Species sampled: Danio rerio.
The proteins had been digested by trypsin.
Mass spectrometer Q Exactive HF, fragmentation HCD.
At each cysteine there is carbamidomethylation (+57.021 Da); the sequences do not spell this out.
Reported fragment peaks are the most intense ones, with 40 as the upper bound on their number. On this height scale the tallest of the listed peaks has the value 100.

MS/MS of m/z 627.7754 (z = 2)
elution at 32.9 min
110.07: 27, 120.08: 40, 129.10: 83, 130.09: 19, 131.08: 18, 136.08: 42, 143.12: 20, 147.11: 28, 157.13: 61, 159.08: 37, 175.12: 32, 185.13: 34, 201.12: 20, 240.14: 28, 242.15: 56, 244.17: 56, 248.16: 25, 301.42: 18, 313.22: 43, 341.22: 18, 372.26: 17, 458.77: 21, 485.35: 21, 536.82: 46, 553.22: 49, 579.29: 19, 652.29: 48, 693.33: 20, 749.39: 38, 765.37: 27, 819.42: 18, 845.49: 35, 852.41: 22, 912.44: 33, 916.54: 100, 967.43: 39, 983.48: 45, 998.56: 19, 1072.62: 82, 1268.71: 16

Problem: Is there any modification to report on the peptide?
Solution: No modifications to list.

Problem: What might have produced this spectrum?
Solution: TGEDSLVSCMR, 99%

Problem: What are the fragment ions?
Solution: 131.08 a2, 159.08 b2, 175.12 y1, 553.22 y4, 652.29 y5, 765.37 y6, 852.41 y7, 967.43 y8

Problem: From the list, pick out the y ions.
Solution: y1, y4, y5, y6, y7 and y8.

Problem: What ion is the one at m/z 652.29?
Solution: m/z 652.29 corresponds to y5, i.e. the last 5 residues (VSCMR), charge 1+.

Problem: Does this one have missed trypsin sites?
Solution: It has none.

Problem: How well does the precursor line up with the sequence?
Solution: The calculated value is m/z 627.7763, and the resulting error is -1.4 ppm.